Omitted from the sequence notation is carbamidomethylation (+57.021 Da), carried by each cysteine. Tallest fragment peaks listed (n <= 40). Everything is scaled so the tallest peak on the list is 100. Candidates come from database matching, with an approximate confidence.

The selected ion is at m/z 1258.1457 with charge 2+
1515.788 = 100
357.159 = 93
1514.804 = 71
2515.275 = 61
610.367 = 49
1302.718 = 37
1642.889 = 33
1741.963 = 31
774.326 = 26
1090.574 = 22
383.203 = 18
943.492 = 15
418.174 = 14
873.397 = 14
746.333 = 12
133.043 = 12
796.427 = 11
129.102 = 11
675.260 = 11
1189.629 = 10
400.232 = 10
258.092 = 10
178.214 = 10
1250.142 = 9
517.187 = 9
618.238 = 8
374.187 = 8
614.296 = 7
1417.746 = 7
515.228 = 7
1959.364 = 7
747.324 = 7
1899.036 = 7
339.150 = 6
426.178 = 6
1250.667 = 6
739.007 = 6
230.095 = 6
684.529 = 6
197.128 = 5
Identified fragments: 400.232 y3 +PQR, 610.367 y5 +PL, 796.427 y7 +GE, 943.492 y8 +F, 1090.574 y9 +F, 1189.629 y10 +V, 1302.718 y11 +I, 1417.746 y12 +D, 1514.804 y13 +P, 1642.889 y14 +K, 1741.963 y15 +V, 258.092 b2 +CP, 357.159 b3 +V, 517.187 b4 +C, 618.238 b5 +T, 675.260 b6 +G, 774.326 b7 +V, 873.397 b8 +V, 383.203 y3-17, 339.150 b3-18, 133.043 a1, 230.095 a2, 746.333 a7, 2515.275 precursor, 197.128 internal-PV, 418.174 internal-VCTG, 515.228 internal-PVCTG, 614.296 internal-PVCTGV
Possible identities:
1) CPVCTGVVKPDIVFFGEPLPQR (confidence 99%)
Monoisotopic mass: 2514.2763 Da; Precursor error: +0.2 ppm; Bond coverage: 16 of 21

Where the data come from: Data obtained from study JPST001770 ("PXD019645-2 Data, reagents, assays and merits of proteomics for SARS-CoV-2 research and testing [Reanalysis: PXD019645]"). Proteins were subjected to digestion with trypsin. The peptides were measured on Orbitrap Fusion Lumos.